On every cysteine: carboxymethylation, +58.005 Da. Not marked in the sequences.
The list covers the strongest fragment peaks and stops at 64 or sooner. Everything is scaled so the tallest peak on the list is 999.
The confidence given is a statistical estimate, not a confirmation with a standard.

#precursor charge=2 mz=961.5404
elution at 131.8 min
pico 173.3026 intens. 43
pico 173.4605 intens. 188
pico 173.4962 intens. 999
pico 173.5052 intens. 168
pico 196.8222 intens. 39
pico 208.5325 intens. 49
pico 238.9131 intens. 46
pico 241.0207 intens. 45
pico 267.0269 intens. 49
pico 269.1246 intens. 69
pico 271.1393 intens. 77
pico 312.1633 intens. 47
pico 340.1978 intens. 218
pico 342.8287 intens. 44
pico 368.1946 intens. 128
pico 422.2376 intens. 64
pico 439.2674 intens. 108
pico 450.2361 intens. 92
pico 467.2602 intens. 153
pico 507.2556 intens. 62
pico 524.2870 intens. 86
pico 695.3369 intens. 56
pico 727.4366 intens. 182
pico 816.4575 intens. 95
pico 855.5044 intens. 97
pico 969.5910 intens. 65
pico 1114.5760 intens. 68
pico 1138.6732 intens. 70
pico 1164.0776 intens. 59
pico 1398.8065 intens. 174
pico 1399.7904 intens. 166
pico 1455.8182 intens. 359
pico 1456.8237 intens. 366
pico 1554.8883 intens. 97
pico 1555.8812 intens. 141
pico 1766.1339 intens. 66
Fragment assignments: y14+ isotope 1456.8237; y14+ 1455.8182; a4+ 340.1978; y7+ 727.4366; y13+ 1398.8065; b5+ 467.2602; y15+ isotope 1555.8812; b4+ 368.1946; a5+ 439.2674; y8+ 855.5044; y15+ 1554.8883; b5-NH3+ 450.2361; b6+ 524.2870; y11+ 1138.6732; b3+ 269.1246; b6-NH3+ 507.2556
Possible identities:
  GPNVVGPYGLLQPIADALK: 90%
Modifications: none
Chemical formula: C89H144N22O25
Theoretical neutral mass: 1921.0673 Da
Matched intensity: 50%
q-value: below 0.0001
Measured neutral mass: 1921.066 Da
Order taken from the database: G1-N3, P7-Y8, G9-L11, P13-K19

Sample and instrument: The origin of the sample is Sus scrofa. Experimental condition: material: vocal fold; treatment: native (not decellularized). Digestion protease: trypsin. Acquisition instrument: Orbitrap Fusion.